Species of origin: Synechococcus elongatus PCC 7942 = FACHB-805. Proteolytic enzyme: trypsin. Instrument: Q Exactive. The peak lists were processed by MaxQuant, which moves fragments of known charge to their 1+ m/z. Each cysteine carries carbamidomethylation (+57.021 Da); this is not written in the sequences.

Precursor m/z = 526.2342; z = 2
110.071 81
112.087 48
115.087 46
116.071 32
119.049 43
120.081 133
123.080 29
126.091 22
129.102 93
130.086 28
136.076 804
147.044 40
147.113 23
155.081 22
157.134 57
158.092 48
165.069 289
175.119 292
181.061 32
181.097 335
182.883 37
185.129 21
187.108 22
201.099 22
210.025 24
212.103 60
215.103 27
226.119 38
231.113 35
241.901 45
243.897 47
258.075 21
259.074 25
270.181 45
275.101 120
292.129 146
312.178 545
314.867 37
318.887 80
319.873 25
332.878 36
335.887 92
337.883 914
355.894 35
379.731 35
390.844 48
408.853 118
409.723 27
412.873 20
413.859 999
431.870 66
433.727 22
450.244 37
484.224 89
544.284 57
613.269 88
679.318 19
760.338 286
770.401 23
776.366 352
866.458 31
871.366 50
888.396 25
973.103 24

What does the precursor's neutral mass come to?
That works out to 1050.454 Da: (m/z − 1.00728) × 2.

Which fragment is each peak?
[(175.119, "y1 +R"), (312.178, "y2 +H"), (484.224, "y4 +GD"), (613.269, "y5 +E"), (760.338, "y6 +F"), (888.396, "y7 +Q"), (292.129, "b2 +YQ"), (158.092, "y1-NH3"), (871.366, "y7-NH3"), (275.101, "b2-NH3"), (110.071, "H immonium"), (112.087, "R-NH3 immonium"), (120.081, "F immonium"), (136.076, "Y immonium")]

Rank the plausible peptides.
YQFEGDHR, probability 99%